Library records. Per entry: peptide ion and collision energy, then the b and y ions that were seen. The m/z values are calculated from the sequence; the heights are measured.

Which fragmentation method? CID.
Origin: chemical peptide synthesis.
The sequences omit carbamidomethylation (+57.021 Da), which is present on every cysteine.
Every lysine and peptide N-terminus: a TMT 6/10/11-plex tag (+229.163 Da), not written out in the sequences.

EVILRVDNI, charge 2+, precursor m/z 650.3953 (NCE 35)
359.2128	4	b1
420.7789	4	b5++
421.7584	1	y7++
458.2812	3	b2
470.3131	1	b6++
527.8265	100	b7++
571.3653	7	b3
584.8480	27	b8++
616.3413	1	y5
684.4493	4	b4
729.4254	2	y6
842.5094	3	y7
941.5778	5	y8

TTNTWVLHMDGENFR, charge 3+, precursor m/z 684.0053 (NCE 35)
322.1874	2	y2
331.2179	1	b1
432.2656	2	b2
434.6845	1	y7++
436.2303	13	y3
503.2140	92	y8++
546.3085	9	b3
559.7560	27	y9++
565.2729	3	y4
591.8271	53	b8++
609.2902	11	y10++
622.2944	51	y5
647.3562	43	b4
657.3473	34	b9++
702.3299	2	y11++
714.8608	42	b10++
737.3213	68	y6
743.3715	4	b11++
752.8537	3	y12++
807.8928	8	b12++
809.8752	2	y13++
833.4355	45	b5
860.3990	6	y14++
864.9143	10	b13++
868.3618	100	y7
932.5039	72	b6
938.4485	18	b14++
1005.4207	65	y8
1045.5880	72	b7
1118.5048	27	y9
1217.5731	6	y10

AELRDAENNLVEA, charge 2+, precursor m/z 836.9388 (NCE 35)
301.2073	2	b1
430.2499	6	b2
443.2532	1	b6++
507.7745	4	b7++
543.3340	2	b3
564.7960	3	b8++
565.7755	3	y10++
621.8174	32	b9++
622.3175	21	y11++
678.3595	61	b10++
699.4351	2	b4
727.8937	100	b11++
792.4150	63	b12++
814.4620	16	b5
885.4991	2	b6
1014.5417	4	b7
1128.5847	2	b8
1130.5437	1	y10
1242.6276	4	b9
1243.6277	7	y11
1355.7117	6	b10
1372.6703	2	y12
1454.7800	3	b11